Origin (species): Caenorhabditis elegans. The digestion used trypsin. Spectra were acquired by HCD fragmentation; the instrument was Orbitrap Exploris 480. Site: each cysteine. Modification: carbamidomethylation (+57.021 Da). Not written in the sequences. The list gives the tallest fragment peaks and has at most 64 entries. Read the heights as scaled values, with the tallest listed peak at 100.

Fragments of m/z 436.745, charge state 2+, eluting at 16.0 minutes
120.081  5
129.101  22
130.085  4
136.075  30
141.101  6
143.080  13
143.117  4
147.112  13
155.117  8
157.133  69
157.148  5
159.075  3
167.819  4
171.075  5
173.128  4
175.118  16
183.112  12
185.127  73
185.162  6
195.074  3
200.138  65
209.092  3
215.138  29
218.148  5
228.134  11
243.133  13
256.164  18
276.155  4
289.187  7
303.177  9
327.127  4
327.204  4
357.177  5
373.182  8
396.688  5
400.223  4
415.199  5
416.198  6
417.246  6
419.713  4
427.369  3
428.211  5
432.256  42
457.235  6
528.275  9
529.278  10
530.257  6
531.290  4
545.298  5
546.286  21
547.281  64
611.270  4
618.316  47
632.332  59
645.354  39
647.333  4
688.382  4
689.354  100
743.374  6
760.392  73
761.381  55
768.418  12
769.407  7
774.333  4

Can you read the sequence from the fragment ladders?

The precursor's neutral mass is 871.475 Da, given m/z 436.745 and charge 2+.

y ions: C-terminus first, starting mass water plus a proton (19.018):
y1 147.112: +128.094 = K
y2 218.148: +71.036 = A
y3 289.187: +71.039 = A
y4 417.246: +128.059 = Q
y5 546.286: +129.040 = E
y6 645.354: +99.068 = V
From the final y ion to the full peptide (MH+): 227.13 = possibly A + R, or L/I + N, or Q + V (order not shown)

The b series goes from the N-terminus, and its starting value is a proton (1.007):
b2 228.134: +227.127 = possibly A + R, or L/I + N, or Q + V (order not shown)
b3 327.204: +99.070 = V

What the steps support is [gap 227.127]VEQAAK; they leave the rest open.

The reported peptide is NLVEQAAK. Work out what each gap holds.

Gap 227.127 -> NL (227.127)
Peptide mass: 871.476 Da (calculated).

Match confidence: 0.99
Ions assigned: y1-H2O at 129.101 | y1-NH3 at 130.085 | y1 at 147.112 | a2 at 200.138 | y2 at 218.148 | b2 at 228.134 | y3 at 289.187 | b3 at 327.204 | y4-NH3 at 400.223 | y4 at 417.246 | y5-H2O at 528.275 | y5 at 546.286 | y6 at 645.354